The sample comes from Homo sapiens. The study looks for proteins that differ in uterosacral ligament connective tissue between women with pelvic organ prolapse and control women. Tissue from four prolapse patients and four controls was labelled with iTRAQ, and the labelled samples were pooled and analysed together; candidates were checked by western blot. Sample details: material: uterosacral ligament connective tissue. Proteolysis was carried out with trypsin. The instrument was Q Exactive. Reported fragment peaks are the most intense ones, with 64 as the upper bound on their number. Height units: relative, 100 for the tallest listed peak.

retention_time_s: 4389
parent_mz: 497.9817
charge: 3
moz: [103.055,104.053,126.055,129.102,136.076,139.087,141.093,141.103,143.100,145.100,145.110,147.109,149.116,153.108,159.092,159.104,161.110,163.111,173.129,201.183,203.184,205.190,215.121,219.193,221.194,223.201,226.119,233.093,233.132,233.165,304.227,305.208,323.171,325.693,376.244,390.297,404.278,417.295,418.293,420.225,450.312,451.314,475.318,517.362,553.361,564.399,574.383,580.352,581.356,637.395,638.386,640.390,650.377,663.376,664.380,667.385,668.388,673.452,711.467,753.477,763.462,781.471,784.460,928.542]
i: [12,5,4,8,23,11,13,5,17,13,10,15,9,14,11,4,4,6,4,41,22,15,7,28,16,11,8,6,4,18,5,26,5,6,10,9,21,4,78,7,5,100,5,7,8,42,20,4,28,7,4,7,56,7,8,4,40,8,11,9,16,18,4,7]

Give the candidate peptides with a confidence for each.
(+304.21)-LYSLFLK(+304.21), confident, 98%

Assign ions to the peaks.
[(136.076, "Y immonium"), (305.208, "cleaved tag"), (390.297, "a1"), (418.293, "b1"), (451.314, "y1"), (553.361, "a2"), (564.399, "y2"), (581.356, "b2"), (640.390, "a3"), (650.377, "b3-H2O"), (668.388, "b3"), (711.467, "y3"), (753.477, "a4"), (763.462, "b4-H2O"), (781.471, "b4"), (928.542, "b5")]

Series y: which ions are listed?
y1, y2 and y3.

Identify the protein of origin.
Succinate--CoA ligase [ADP-forming] subunit beta, mitochondrial (SUCLA2, Q9P2R7), residues 243 to 249 (other genes whose proteins hold it: 1).